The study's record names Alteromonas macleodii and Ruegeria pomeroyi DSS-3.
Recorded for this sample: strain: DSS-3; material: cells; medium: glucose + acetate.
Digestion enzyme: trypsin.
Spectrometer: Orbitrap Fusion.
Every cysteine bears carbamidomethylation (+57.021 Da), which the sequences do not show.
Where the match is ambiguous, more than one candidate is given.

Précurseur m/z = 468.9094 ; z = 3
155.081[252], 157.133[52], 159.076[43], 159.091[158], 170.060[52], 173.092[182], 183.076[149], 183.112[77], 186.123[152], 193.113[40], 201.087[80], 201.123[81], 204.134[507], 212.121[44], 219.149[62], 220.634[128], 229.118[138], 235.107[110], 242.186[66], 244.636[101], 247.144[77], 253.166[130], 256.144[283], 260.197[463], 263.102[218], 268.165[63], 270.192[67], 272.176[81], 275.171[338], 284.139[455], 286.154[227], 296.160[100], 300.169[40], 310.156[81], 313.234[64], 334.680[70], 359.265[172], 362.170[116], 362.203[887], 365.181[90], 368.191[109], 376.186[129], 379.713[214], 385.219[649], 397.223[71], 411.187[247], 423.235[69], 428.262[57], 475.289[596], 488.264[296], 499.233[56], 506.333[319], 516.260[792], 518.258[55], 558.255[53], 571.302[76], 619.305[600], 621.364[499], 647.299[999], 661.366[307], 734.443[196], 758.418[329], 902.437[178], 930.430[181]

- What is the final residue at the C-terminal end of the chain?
  Lysine, K.

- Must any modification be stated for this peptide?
  No, none to report.

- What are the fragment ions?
  204.134 is y2 | 275.171 is y3 | 362.203 is y4 | 475.289 is y5 | 661.366 is y6 | 758.418 is y7 | 379.713 is y7++ | 270.192 is b2 | 385.219 is b3 | 193.113 is b3++ | 516.260 is b4 | 647.299 is b5 | 930.430 is b7 | 186.123 is y2-H2O | 173.092 is y4-NH3++ | 253.166 is b2-NH3 | 368.191 is b3-NH3 | 499.233 is b4-NH3 | 488.264 is a4 | 619.305 is a5 | 902.437 is a7 | 159.076 is SA internal | 183.112 is IS-H2O internal | 201.123 is IS internal | 256.144 is PW-CO internal | 272.176 is WI-CO internal | 284.139 is PW internal | 300.169 is WI internal | 397.223 is PWI internal | 159.091 is immonium W

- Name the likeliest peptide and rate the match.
  LRDMMPWISAGK
Confidence: 99%
Probable second peptide in the scan: EALDFVLK [z=2] - 201.087 is b2 | 260.197 is y2 | 359.265 is y3 | 506.333 is y4 | 621.364 is y5 | 734.443 is y6